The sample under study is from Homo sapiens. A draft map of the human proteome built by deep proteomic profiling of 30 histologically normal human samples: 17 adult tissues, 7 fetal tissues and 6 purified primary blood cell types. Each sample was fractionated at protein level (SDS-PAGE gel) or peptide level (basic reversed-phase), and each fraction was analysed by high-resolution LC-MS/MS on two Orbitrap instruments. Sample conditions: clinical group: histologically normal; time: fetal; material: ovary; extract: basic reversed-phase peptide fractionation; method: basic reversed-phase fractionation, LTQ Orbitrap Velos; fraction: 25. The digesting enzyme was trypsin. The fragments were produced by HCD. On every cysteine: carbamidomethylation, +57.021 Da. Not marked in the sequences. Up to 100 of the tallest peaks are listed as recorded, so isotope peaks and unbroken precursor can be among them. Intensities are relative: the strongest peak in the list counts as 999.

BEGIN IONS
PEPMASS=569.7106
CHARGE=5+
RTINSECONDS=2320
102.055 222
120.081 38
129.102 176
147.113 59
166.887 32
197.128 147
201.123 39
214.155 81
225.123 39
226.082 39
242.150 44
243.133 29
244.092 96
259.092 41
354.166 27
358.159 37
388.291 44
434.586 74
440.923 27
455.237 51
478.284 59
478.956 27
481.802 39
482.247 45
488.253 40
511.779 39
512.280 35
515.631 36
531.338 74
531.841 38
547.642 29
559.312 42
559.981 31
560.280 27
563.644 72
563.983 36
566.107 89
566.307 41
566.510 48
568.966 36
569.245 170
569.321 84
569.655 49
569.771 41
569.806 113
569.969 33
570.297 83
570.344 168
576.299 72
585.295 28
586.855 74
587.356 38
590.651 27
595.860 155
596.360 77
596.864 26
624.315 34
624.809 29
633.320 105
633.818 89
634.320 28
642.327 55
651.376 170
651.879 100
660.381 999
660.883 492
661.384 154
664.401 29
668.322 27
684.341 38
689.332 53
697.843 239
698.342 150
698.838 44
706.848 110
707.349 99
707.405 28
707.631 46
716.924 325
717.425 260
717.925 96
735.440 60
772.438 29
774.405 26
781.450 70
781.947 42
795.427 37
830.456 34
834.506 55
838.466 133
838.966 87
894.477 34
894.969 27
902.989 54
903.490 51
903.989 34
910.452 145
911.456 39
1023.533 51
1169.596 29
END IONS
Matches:
1. QIEAKIEDLENEIEEVKVAFEIKK 99%
Mods: none
Calculated mass: 2843.5168 Da
Error: -0.1 ppm
Explained intensity: 78%
Backbone bonds with an ion: 14 of 23
Protein match: Centromere protein H (CENPH, Q9H3R5)
Protein positions: 77-100
Neutral mass: 2843.517 Da
Peak annotations: 102.06 -> imm(E), 120.08 -> imm(F), 129.10 -> y1-H2O, 147.11 -> y1, 214.16 -> a2, 225.12 -> b2-NH3, 226.08 -> int(EN-H2O), 242.15 -> b2, 243.13 -> int(IE), 244.09 -> int(EN), 259.09 -> int(EE), 354.17 -> b3-NH3, 358.16 -> int(IED), 388.29 -> y3, 455.24 -> b8-H2O(2+), 478.28 -> y12(3+), 481.80 -> y8(2+), 511.78 -> b9-H2O(2+), 512.28 -> b9-H2O(2+) M+1, 531.34 -> y9(2+), 531.84 -> y9(2+) M+1, 559.31 -> y14(3+), 566.11 -> precursor-H2O(5+), 566.31 -> precursor-NH3(5+), 566.51 -> precursor-NH3(5+) M+1, 576.30 -> b10-H2O(2+), 586.86 -> y10-H2O(2+), 587.36 -> y10-H2O(2+) M+1, 595.86 -> y10(2+), 596.36 -> y10(2+) M+1, 596.86 -> y10(2+) M+2, 633.32 -> b11-H2O(2+), 633.82 -> b11-H2O(2+) M+1, 634.32 -> b11-H2O(2+) M+2, 642.33 -> b11(2+), 651.38 -> y11-H2O(2+), 651.88 -> y11-H2O(2+) M+1, 660.38 -> y11(2+), 660.88 -> y11(2+) M+1, 661.38 -> y11(2+) M+2, 664.40 -> y5, 697.84 -> b12-H2O(2+), 698.34 -> b12-H2O(2+) M+1, 698.84 -> b12-H2O(2+) M+2, 706.85 -> b12(2+), 707.35 -> b12(2+) M+1, 716.92 -> y12(2+), 717.43 -> y12(2+) M+1, 717.93 -> y12(2+) M+2, 735.44 -> y6, 772.44 -> y13-H2O(2+), 781.45 -> y13(2+), 781.95 -> y13(2+) M+1, 795.43 -> b7-NH3, 834.51 -> y7, 838.47 -> y14(2+), 838.97 -> y14(2+) M+1, 894.48 -> y15-NH3(2+), 902.99 -> y15(2+), 903.49 -> y15(2+) M+1, 903.99 -> y15(2+) M+2, 910.45 -> b8-NH3, 911.46 -> b8-NH3 M+1, 1023.53 -> b9-NH3, 1169.60 -> b10